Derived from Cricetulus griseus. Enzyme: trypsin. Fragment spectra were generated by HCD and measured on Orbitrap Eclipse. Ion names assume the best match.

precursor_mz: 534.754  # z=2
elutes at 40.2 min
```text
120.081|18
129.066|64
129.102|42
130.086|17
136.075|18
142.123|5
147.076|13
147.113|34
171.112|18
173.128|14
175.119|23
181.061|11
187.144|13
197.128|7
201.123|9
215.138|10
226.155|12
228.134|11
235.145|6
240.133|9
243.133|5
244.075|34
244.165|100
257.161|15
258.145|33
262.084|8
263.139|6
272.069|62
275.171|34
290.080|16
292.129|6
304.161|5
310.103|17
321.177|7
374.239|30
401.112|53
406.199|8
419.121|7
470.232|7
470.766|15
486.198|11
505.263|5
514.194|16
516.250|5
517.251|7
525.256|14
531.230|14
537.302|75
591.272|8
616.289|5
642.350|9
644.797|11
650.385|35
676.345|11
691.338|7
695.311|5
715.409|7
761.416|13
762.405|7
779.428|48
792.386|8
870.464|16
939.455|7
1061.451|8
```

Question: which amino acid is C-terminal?
The residue is lysine (K).

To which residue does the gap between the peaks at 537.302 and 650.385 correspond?
The distance between the peaks is 113.083, which fits the residue mass of leucine or isoleucine (L/I), 113.084.

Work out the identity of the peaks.
y1: 147.113
y2: 275.171
y3: 374.239
y4: 537.302
y5: 650.385
y6: 779.428
y7: 939.455
y7^2: 470.232
b2: 290.080
b3: 419.121
y1-H2O: 129.102
y1-NH3: 130.086
y2-H2O: 257.161
y2-NH3: 258.145
y6-H2O: 761.416
y6-NH3: 762.405
b2-H2O: 272.069
b3-H2O: 401.112
b4-H2O: 514.194
a2: 262.084
EI-CO internal: 215.138
VQ internal: 228.134
YV-CO internal: 235.145
EI internal: 243.133
YV internal: 263.139
EIY internal: 406.199
EIYV internal: 505.263
imm Y: 136.075

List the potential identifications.
EC[+57.0215]EIYVQK, very strong

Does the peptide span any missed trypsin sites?
The peptide contains none.

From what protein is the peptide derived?
cAMP-dependent protein kinase type I-alpha regulatory subunit (Prkar1a, G3H853), residues 17 to 24.